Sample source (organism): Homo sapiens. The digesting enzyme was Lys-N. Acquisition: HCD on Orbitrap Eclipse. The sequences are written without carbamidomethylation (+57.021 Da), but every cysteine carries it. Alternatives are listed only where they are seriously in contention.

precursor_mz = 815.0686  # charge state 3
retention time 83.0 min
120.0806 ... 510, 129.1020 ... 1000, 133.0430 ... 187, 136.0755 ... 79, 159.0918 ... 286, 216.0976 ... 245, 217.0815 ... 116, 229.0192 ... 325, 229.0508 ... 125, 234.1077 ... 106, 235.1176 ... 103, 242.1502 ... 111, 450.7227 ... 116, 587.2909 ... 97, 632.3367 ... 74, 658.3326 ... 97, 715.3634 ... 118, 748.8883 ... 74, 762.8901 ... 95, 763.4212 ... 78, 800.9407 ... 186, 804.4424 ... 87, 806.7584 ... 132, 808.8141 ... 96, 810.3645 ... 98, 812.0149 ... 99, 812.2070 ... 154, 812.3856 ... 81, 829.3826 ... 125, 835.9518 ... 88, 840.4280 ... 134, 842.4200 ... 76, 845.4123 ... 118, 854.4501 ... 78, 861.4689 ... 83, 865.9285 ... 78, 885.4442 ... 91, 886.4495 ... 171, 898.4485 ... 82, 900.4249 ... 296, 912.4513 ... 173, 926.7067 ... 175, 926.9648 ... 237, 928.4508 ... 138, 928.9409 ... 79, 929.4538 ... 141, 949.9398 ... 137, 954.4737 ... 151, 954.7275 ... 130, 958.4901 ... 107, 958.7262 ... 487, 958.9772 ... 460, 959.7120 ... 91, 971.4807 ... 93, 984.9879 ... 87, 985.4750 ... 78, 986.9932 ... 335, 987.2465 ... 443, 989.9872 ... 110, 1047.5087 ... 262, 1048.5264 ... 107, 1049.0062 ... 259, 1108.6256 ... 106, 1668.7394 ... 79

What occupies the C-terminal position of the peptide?
Serine, S.

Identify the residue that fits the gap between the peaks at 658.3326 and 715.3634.
Gap: 57.0308 | Match: glycine (G) | Residue mass: 57.0215

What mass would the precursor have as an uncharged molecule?
By the relation M = (m/z − 1.00728) × 3, M is 2442.184 Da.

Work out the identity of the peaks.
ion	m/z
imm F	120.08
imm C(cam)	133.04
imm W	159.09
y2-H2O	216.10
y2-NH3	217.08
y2	234.11
b9(2+)	450.72
b5	587.29
b6	658.33
b7	715.36
b8	829.38
b9	900.42
b17(2+)	928.45
y17(2+)	928.94
b18(2+)	984.99
b10	1047.51
b19(2+)	1049.01
y10	1108.63

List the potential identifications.
KNWSAAGNAFCQAAQLHLQLQS
Estimated confidence: 99%

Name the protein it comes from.
Alpha-soluble NSF attachment protein (NAPA, P54920), residues 56 to 77.

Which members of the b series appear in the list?
b5, b6, b7, b8, b9, b10, b17, b18 and b19.

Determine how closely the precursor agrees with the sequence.
Theoretical m/z = 815.0694, thus error = -0.9 ppm.